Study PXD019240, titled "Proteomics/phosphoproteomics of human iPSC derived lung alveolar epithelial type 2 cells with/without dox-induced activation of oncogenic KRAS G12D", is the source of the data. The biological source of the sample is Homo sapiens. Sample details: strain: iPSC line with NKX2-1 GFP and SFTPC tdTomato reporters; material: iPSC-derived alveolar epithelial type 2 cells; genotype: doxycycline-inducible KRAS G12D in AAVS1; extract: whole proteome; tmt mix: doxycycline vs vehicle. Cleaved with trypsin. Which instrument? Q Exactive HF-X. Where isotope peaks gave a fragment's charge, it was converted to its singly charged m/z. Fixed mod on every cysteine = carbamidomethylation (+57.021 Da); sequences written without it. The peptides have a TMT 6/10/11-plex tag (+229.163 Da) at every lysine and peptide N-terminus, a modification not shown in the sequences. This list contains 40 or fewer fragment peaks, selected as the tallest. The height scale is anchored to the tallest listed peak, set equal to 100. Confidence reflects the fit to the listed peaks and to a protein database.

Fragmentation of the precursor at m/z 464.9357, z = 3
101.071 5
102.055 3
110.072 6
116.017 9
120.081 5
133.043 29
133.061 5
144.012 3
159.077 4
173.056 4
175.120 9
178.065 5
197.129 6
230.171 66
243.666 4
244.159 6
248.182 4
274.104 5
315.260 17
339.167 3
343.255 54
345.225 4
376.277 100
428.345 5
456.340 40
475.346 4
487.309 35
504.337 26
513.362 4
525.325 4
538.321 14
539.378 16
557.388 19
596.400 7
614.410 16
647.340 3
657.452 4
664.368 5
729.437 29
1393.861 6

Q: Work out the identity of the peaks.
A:
- y1, 376.28
- y2, 504.34
- y3, 664.37
- b1, 343.26
- b2, 456.34
- b3, 557.39
- b4, 614.41
- b5, 729.44
- y2-NH3, 487.31
- y2-NH3^2, 244.16
- y3-NH3, 647.34
- b3-H2O, 539.38
- b4-H2O, 596.40
- a1, 315.26
- a2, 428.35
- internal TG, 159.08
- internal GD, 173.06
- internal TGD, 274.10
- immonium Q, 101.07
- immonium C(cam), 133.04
- tag ion, 230.17

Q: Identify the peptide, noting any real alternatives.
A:
#1 LLTGDCQK: 99%

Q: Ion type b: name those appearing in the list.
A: b1, b2, b3, b4 and b5.

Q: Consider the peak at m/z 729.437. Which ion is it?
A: m/z 729.437 is b5: the first 5 residues (LLTGD), charge 1+.

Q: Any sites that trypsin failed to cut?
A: Count: 0.